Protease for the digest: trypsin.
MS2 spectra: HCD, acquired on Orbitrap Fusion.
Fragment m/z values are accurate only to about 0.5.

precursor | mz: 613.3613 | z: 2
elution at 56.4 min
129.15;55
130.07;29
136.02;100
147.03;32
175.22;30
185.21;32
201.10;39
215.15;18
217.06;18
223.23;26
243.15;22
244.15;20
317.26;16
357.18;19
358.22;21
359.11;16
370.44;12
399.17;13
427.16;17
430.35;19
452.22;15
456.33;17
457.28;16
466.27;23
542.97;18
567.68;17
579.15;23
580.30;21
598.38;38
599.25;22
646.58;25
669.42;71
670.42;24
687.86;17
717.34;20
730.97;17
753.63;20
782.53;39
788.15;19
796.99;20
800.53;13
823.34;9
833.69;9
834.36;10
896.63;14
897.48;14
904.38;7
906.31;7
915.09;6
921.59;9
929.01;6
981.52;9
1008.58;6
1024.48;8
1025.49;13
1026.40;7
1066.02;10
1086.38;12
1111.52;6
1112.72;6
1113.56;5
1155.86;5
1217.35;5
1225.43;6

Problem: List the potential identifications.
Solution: LSENIAPALGLK - secure

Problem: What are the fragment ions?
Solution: 129.15: y1-H2O, 147.03: y1, 201.10: b2, 243.15: y2-NH3, 317.26: y3, 427.16: b4-NH3, 430.35: y4, 598.38: y6, 669.42: y7, 670.42: y7 13C, 782.53: y8, 896.63: y9, 1008.58: y10-NH3, 1025.49: y10, 1026.40: y10 13C, 1112.72: y11, 1113.56: y11 13C